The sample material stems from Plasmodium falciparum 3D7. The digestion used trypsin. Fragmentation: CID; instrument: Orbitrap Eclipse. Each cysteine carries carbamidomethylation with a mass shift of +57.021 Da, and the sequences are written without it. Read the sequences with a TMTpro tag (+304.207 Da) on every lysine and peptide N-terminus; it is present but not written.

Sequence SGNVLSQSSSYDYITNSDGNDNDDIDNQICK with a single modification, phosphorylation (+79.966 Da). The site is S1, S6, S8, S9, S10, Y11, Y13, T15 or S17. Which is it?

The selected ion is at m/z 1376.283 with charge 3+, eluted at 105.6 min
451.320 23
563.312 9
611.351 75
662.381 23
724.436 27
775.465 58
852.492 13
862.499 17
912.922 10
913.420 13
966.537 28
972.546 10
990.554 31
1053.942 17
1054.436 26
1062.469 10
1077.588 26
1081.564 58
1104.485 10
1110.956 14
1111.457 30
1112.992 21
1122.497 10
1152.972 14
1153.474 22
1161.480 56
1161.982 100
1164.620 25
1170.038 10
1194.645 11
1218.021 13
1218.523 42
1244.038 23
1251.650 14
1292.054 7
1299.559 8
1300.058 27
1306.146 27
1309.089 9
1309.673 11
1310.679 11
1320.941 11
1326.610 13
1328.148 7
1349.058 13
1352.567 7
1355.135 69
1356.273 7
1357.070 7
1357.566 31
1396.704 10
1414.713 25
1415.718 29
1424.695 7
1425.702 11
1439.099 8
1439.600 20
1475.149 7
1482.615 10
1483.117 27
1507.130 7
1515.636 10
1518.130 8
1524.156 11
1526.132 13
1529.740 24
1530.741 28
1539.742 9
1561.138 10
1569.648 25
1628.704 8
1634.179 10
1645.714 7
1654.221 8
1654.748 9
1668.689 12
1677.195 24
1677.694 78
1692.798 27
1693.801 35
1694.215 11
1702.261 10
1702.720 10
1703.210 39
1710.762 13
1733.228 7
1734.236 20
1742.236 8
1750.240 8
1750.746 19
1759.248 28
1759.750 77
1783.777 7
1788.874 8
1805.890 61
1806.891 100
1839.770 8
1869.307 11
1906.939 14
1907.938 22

The site is S17, and the peptide is written SGNVLSQSSSYDYITNS[Phospho]DGNDNDDIDNQICK. S17 fits y15^2 at 1053.942, y16^2 at 1110.956 and b15 at 1906.939; the alternative, T15, fails to. The site that agrees with y17^2 at 1161.480, b13 at 1692.798 and b14 at 1805.890 is S17 and not Y13. A fit to y17^2 at 1161.480, b13 at 1692.798 and b14 at 1805.890 is obtained with S17 and not with Y11.

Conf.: 0.95
Lower-ranked matches: SGNVLSQSSSYDYIT[Phospho]NSDGNDNDDIDNQICK [0.05]
Assigned peaks, taking the likeliest candidate: 451.320 is y1 | 563.312 is b3 | 611.351 is y2 | 662.381 is b4 | 724.436 is y3 | 775.465 is b5 | 852.492 is y4 | 862.499 is b6 | 912.922 is y13^2 | 913.420 is y13^2+i | 966.537 is y5 | 972.546 is b7-H2O | 990.554 is b7 | 1053.942 is y15^2 | 1054.436 is y15^2+i | 1077.588 is b8 | 1081.564 is y6 | 1110.956 is y16^2 | 1111.457 is y16^2+i | 1152.972 is y17-NH3^2 | 1153.474 is y17-NH3^2+i | 1161.480 is y17^2 | 1161.982 is y17^2+i | 1164.620 is b9 | 1194.645 is y7 | 1218.021 is y18^2 | 1251.650 is b10 | 1299.559 is y19^2 | 1309.673 is y8 | 1310.679 is y8+i | 1357.070 is y20^2 | 1396.704 is b11-H2O | 1414.713 is b11 | 1415.718 is b11+i | 1424.695 is y9 | 1425.702 is y9+i | 1529.740 is b12 | 1530.741 is b12+i | 1692.798 is b13 | 1693.801 is b13+i | 1733.228 is y27^2 | 1788.874 is b14-NH3 | 1805.890 is b14 | 1806.891 is b14+i | 1906.939 is b15 | 1907.938 is b15+i